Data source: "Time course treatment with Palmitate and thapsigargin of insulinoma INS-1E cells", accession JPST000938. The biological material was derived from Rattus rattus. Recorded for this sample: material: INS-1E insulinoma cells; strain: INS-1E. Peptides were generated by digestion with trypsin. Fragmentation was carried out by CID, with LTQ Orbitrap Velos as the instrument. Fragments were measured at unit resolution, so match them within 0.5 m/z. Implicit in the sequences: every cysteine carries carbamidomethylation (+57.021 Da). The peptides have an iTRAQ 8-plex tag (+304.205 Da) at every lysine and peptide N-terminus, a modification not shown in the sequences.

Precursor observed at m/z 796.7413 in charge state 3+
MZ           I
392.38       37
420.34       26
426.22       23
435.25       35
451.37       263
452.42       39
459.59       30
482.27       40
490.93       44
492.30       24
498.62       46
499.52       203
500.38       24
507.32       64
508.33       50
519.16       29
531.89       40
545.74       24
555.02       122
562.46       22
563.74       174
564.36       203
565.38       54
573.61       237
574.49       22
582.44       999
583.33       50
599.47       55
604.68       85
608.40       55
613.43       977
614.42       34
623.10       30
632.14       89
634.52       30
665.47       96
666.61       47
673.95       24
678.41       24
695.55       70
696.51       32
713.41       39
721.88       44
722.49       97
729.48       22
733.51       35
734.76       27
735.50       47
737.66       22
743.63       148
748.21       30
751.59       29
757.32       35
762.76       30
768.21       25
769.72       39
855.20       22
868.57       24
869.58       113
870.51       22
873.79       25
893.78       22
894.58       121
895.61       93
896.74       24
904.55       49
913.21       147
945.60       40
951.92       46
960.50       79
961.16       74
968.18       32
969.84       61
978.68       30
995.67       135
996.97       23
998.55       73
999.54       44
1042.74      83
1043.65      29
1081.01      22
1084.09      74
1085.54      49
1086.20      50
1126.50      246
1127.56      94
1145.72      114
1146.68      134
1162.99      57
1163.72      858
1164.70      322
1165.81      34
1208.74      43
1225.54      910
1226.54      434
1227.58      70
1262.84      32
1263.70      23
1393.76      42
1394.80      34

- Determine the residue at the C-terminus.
  Lysine (K)

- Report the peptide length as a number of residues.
  Residue count: 16.

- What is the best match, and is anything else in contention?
  SDTNM[Oxidation]EQVPATNDTIK (very strong, 99%)

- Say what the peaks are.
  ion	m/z
y(8)²⁺	582.44
b(8)²⁺	613.43
b(8)	1225.54
y(8)	1163.72
b(8) 13C	1226.54
y(8) 13C	1164.70
y(1)	451.37
b(7)	1126.50
y(8)-H2O²⁺	573.61
y(2)	564.36
b(14)²⁺	913.21
y(6)	995.67
y(8)-NH3	1146.68
y(5)	894.58
y(8)-H2O	1145.72
b(5)	869.58
b(4)	722.49
y(3)	665.47
b(7) 13C	1127.56
y(9)²⁺	632.14
b(6)	998.55
b(2)	507.32
b(3)	608.40
y(2) 13C	565.38
y(3) 13C	666.61
b(6) 13C	999.54
b(10)	1393.76
y(1) 13C	452.42
b(1)	392.38
b(10) 13C	1394.80
y(9)	1262.84
y(9) 13C	1263.70
b(5) 13C	870.51

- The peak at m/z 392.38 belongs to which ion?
  The identity of the m/z 392.38 peak is b(1): the first residue (S), charge 1+.

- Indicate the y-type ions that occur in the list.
  y1, y2, y3, y5, y6, y8 and y9.

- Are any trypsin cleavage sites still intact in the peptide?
  None.